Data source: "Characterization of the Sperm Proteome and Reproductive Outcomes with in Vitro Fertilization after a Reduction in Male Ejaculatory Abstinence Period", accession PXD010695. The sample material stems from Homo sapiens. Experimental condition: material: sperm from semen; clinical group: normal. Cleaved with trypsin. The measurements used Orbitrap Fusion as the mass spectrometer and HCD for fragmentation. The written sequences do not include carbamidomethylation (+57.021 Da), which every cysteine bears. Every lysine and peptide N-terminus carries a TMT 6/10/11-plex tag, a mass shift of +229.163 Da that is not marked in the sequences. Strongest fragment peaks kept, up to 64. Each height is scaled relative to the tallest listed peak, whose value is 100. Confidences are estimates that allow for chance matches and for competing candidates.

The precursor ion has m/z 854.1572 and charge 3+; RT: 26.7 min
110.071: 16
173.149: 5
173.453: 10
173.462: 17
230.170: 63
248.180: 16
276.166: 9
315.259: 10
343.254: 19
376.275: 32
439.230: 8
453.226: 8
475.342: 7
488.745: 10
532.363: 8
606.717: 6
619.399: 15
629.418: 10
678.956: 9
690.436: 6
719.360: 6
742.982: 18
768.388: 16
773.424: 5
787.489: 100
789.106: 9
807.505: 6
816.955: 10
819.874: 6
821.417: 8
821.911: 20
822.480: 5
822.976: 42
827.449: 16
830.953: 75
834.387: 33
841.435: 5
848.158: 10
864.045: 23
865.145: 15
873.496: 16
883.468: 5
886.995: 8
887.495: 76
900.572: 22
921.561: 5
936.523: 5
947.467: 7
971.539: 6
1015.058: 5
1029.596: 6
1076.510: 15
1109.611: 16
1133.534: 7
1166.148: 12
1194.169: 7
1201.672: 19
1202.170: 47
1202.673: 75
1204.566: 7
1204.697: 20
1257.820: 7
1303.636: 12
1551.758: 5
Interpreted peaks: 230.17 (intact tag), 315.26 (a1), 343.25 (b1), 376.28 (y1), 475.34 (y2), 532.36 (y3), 619.40 (y4), 629.42 (y8(2+)), 678.96 (y9(2+)), 690.44 (y5), 719.36 (b4), 742.98 (y11(2+)), 787.49 (y6), 807.51 (y12(2+)), 830.95 (b11(2+)), 834.39 (b5), 848.16 (prec-18(3+)), 864.05 (y13(2+)), 887.50 (b12(2+)), 900.57 (y7), 921.56 (y14(2+)), 947.47 (b6), 971.54 (b14(2+)), 1015.06 (b15(2+)), 1029.60 (y16(2+)), 1076.51 (b7), 1109.61 (y17(2+)), 1133.53 (b8), 1204.57 (b9), 1257.82 (y8), 1303.64 (b10)
Top hit: ICSEDLEGAVKLPASGVK
Confidence: confident, 99%
Modifications: only the fixed ones
Chemical formula: C104[13C]12H197N24[15N]3O34S
Calculated monoisotopic mass: 2559.4551 Da
Protein: Endosome/lysosome-associated apoptosis and autophagy regulator 1 (ELAPOR1, Q6UXG2)
Residues: 359-376
Taxon: Homo sapiens
Measured neutral mass: 2559.450 Da
Residues whose order the peaks leave open: S3-E4